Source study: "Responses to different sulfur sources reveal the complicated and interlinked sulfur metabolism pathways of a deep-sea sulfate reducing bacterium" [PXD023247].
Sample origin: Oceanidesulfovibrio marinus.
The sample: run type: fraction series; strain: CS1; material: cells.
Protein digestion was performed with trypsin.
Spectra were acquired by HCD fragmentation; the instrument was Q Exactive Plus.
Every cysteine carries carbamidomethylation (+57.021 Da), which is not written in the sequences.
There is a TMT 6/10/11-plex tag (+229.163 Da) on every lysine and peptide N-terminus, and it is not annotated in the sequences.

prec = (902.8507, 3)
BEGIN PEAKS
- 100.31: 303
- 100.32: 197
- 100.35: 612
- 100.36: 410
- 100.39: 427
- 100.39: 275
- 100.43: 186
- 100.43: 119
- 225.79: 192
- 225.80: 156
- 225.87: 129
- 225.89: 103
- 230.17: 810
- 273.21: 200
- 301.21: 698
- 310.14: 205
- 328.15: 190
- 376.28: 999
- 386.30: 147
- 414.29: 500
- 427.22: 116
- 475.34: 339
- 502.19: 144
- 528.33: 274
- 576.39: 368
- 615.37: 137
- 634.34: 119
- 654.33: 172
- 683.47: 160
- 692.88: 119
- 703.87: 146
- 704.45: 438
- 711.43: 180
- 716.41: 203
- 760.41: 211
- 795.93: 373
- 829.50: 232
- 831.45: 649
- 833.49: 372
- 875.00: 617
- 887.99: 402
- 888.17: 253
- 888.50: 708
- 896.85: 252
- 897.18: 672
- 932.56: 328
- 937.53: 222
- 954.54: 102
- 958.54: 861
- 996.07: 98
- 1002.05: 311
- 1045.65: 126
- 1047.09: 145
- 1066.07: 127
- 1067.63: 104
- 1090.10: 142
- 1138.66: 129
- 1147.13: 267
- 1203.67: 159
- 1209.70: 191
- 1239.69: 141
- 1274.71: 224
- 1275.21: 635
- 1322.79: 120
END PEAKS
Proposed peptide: AINSTLEPTEVIAAIVEQTVK with a sodium ion in place of a proton (+21.982 Da); the site is not settled - 90%
From protein: GAF domain-containing protein (DQK91_11215, A0A6P1ZK94); Position in protein: 17-37; Organism: Oceanidesulfovibrio marinus
Annotated peaks: whole tag 230.17 | a1 273.21 | b1 301.21 | int. EPT-H2O 310.14 | int. EPT 328.15 | y1 376.28 | a2 386.30 | b2 414.29 | int. PTEV 427.22 | y2 475.34 | b3 528.33 | y3 576.39 | b4 615.37 | y4 704.45 | y11^2 711.43 | b5 716.41 | b6 829.50 | y14^2 875.00 | p-H2O^3 896.85 | p-NH3^3 897.18 | y6 954.54 | b7 958.54 | y16^2 996.07 | y7 1067.63 | y18^2 1090.10 | y8 1138.66 | y19^2 1147.13 | y20^2 1203.67 | y9 1209.70 | y10 1322.79